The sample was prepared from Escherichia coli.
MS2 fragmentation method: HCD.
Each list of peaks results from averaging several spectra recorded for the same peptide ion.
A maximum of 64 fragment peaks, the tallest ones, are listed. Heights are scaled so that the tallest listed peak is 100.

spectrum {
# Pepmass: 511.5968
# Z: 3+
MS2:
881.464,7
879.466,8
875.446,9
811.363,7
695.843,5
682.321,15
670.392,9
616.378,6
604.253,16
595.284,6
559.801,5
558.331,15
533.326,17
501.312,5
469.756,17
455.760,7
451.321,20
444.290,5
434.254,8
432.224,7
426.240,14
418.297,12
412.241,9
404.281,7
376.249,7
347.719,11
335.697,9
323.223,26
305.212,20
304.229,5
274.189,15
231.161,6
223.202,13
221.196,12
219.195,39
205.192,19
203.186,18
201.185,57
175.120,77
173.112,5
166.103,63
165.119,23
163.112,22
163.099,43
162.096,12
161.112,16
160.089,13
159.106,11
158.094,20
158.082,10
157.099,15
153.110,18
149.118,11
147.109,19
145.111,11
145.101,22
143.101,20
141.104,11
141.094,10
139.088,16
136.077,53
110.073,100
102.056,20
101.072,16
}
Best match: [iTRAQ8plex]-RGGFESYQER (almost certain, 99%)
Chemical formula: C59[13C]7H101N20[15N]O21
Calculated monoisotopic mass: 1531.7686 Da
Share of listed intensity explained: 26%
Protein: Catalase HPII (katE, P21179)
Location: 479-488
Residues whose order the peaks leave open: G2-F4, Q8-E9
What each peak is: 175.120 [y1+]; 432.224 [y3+]; 595.284 [y4+]; 682.321 [y5+]; 811.363 [y6+]; 231.161 [b1++]; 426.240 [b5++]; 469.756 [b6++]; 158.094 [y1-NH3+]; 501.312 [b2-NH3+]; 558.331 [b3-NH3+]; 101.072 [Q immonium]; 102.056 [E immonium]; 136.077 [Y immonium]; 305.212 [cleaved tag]